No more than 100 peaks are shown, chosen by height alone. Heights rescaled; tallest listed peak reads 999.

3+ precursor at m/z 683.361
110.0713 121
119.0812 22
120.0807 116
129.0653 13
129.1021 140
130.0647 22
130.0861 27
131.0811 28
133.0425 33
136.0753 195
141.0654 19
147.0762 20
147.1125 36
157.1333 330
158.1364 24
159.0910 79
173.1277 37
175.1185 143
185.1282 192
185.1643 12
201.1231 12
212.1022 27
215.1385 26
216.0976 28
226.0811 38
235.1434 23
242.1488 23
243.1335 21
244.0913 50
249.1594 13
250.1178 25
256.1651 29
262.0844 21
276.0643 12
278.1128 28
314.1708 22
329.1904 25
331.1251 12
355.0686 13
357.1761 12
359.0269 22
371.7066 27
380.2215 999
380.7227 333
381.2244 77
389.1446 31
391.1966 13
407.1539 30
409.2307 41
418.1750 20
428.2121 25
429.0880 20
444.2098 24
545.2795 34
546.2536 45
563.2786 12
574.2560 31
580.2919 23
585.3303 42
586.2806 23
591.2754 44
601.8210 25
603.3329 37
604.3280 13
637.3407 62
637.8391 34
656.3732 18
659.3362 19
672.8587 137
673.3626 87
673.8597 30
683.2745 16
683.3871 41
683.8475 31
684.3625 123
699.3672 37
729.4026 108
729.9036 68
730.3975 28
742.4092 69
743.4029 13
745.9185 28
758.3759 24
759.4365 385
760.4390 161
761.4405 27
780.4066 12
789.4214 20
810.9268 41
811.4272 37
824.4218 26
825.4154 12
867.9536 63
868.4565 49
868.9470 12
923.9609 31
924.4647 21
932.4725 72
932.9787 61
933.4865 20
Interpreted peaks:
m/z 175.12: y1
m/z 409.23: y3
m/z 759.44: y6
m/z 380.22: y6(2+)
m/z 545.28: y9(2+)
m/z 601.82: y10(2+)
m/z 637.34: y11(2+)
m/z 672.86: y12(2+)
m/z 729.40: y13(2+)
m/z 810.93: y14(2+)
m/z 867.95: y15(2+)
m/z 932.47: y16(2+)
m/z 185.13: b2
m/z 314.17: b3
m/z 428.21: b4
m/z 591.28: b5
m/z 742.41: y6-NH3
m/z 371.71: y6-NH3(2+)
m/z 923.96: y16-NH3(2+)
m/z 758.38: b7-NH3
m/z 157.13: a2
m/z 563.28: a5
m/z 215.14: internal LE-CO
m/z 216.10: internal QS
m/z 226.08: internal EN-H2O
m/z 242.15: internal LQ
m/z 243.13: internal LE
m/z 244.09: internal EN
m/z 250.12: internal NY-CO
m/z 256.17: internal LAA
m/z 278.11: internal NY
m/z 331.13: internal QSD
m/z 357.18: internal LEN
m/z 389.14: internal ENY-H2O
m/z 391.20: internal NYL
m/z 407.15: internal ENY
m/z 444.21: internal LQSD
m/z 110.07: Imm-H
m/z 136.08: Imm-Y
m/z 158.14: a2 M+1
m/z 380.72: y6(2+) M+1
m/z 381.22: y6(2+) M+2
m/z 637.84: y11(2+) M+1
m/z 673.36: y12(2+) M+1
m/z 673.86: y12(2+) M+2
m/z 729.90: y13(2+) M+1
m/z 760.44: y6 M+1
m/z 761.44: y6 M+2
m/z 811.43: y14(2+) M+1
m/z 868.46: y15(2+) M+1
m/z 924.46: y16-NH3(2+) M+1
m/z 932.98: y16(2+) M+1
m/z 933.49: y16(2+) M+2
Proposed sequence: ALENYLAALQSDPPRPHR - 99%
PTMs: none
Calculated mass: 2047.0599 Da
Matched intensity: 76%
Species: Homo sapiens
Order not shown by the fragments: A1-L2, Q10-D12, P13-R15, P16-H17

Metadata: The sample under study is from Homo sapiens. The sample: material: urine; clinical group: healthy; extract: protein fraction (ultrafiltration retentate, digested); fraction: fraction 7-9; method: LC-MS/MS, Q Exactive. Precursors were fragmented using HCD.